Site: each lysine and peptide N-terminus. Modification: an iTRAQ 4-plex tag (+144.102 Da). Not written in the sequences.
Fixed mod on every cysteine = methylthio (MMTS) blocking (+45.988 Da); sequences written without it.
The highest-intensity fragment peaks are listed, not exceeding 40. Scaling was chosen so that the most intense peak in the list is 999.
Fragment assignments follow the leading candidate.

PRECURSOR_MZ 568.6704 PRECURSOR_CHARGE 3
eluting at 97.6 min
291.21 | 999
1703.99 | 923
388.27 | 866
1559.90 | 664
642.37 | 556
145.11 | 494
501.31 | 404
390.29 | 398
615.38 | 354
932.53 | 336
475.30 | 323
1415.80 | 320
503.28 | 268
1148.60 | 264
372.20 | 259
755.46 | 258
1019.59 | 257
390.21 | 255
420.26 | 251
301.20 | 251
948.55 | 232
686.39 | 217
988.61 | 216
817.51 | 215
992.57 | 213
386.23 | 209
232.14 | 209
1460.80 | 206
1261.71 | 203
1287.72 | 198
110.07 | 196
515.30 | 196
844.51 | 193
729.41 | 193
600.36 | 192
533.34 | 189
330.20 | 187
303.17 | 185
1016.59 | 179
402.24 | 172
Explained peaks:
- 145.11: tag ion
- 291.21: y1
- 402.24: y2-H2O
- 420.26: y2
- 533.34: y3
- 686.39: y11-H2O++
- 817.51: y6
- 948.55: y7
- 1019.59: y8
- 1148.60: y9
- 1261.71: y10
- 1460.80: y12
Best candidate: VAQLEAMAGRLEK (prob. 0.95)
Chemical formula: C68[13C]6H130N20[15N]2O21S
Precursor error: +14.7 ppm
Share of listed intensity explained: 29%
Bonds covered: 9 of 12

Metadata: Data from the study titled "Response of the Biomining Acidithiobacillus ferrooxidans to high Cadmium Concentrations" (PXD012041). The sample derives from Acidithiobacillus ferrooxidans ATCC 53993. Experimental condition: strain: ATCC 53993; material: cells; itraq mix: control (114), adapted to 100 mM CdSO4 (115), 60 min shock in 75 mM CdSO4 (116). The sample was digested using trypsin. The instrument in this experiment was TripleTOF 5600.